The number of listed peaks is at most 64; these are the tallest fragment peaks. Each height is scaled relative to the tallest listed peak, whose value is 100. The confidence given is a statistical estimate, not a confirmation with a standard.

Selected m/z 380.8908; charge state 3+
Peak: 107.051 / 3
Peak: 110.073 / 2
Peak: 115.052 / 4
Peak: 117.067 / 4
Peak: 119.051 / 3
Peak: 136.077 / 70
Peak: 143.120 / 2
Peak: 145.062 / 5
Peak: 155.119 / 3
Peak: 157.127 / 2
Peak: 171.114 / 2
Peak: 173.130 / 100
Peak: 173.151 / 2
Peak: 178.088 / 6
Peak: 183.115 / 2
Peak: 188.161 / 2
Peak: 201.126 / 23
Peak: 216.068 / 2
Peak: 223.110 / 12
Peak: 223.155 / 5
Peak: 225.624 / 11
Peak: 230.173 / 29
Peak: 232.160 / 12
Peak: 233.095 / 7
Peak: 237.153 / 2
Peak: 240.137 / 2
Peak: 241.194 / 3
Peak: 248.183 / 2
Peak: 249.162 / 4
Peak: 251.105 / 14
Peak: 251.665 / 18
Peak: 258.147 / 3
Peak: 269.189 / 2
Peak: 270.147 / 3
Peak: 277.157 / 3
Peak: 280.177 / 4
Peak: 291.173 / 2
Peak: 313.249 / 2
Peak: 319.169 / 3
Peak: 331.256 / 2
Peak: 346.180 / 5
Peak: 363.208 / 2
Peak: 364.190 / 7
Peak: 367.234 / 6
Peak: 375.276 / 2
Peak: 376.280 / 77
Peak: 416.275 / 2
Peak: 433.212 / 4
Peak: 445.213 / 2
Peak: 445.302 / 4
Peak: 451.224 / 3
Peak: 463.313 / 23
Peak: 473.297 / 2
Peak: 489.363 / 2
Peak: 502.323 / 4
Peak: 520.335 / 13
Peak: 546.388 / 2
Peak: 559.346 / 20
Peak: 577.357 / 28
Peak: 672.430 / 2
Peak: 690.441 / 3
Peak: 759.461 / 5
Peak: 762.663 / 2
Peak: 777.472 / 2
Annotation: 115.052 internal GG, 117.067 internal GS-CO, 136.077 immonium Y, 143.120 internal LG-CO, 145.062 internal GS, 171.114 internal LG, 173.130 a2, 183.115 b2-H2O, 201.126 b2, 223.110 internal YS-CO, 223.155 y2-H2O 2+, 230.173 cleaved tag, 232.160 y2 2+, 233.095 internal YS-H2O, 240.137 internal SLG-H2O, 249.162 internal LY-CO, 251.105 internal YS, 251.665 y3-H2O 2+, 258.147 internal SLG, 277.157 internal LY, 280.177 y4-H2O 2+, 346.180 b3-H2O, 364.190 b3, 376.280 y1, 433.212 b4-H2O, 445.302 y2-H2O, 451.224 b4, 463.313 y2, 502.323 y3-H2O, 520.335 y3, 559.346 y4-H2O, 577.357 y4, 672.430 y5-H2O, 690.441 y5, 759.461 y6-H2O, 777.472 y6
Likeliest peptide: SLYSLGGSK(tmt)
Assignment confidence: 0.99
Mods: a TMT 6/10/11-plex tag on K9
Calculated monoisotopic mass: 1139.6389 Da
Mass error: +10.2 ppm
Intensity explained: 87%
Backbone bonds with an ion: 7 of 8
Residues the ladder does not order: S1-L2

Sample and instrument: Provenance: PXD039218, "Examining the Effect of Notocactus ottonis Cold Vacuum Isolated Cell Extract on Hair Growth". Enzyme: trypsin. Note that the data were acquired on Q Exactive with HCD fragmentation.